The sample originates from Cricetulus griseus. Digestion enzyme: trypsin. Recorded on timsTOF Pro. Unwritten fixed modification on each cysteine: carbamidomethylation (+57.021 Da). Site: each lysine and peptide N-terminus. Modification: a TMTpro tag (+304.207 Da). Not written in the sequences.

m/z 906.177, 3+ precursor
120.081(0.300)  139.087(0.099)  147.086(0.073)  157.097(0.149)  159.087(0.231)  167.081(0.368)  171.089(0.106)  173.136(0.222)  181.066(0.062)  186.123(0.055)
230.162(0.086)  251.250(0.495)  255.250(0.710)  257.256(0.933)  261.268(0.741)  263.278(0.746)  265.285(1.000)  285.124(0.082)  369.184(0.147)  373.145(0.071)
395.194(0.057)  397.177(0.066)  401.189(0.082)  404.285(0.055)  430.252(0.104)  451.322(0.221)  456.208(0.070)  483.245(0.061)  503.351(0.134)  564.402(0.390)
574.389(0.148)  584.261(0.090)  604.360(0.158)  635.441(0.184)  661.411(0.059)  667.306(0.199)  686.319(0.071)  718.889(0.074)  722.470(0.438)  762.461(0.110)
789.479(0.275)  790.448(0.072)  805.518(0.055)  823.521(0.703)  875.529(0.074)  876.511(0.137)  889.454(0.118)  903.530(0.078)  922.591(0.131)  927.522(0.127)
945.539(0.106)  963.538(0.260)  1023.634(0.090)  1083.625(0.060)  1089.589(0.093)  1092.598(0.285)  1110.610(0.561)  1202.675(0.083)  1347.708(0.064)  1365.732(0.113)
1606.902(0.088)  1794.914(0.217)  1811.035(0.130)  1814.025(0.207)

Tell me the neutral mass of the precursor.
2715.509 Da, obtained as 3 × (m/z − 1.00728).

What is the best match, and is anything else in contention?
VVASQSSFPSAAEQTVTSALK (99%)

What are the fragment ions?
imm F 120.081
b1+ 404.285
y1+ 451.322
internal PSAAE 456.208
b2+ 503.351
y2+ 564.402
b3+ 574.389
y3+ 635.441
b4+ 661.411
y4+ 722.470
b5+ 789.479
y5-H2O+ 805.518
y5+ 823.521
b6+ 876.511
y6+ 922.591
b7-H2O+ 945.539
b7+ 963.538
y7+ 1023.634
b8-H2O+ 1092.598
b8+ 1110.610
b11-H2O+ 1347.708
b11+ 1365.732
y13+ 1606.902
b15+ 1794.914

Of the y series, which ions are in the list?
y1, y2, y3, y4, y5, y6, y7 and y13.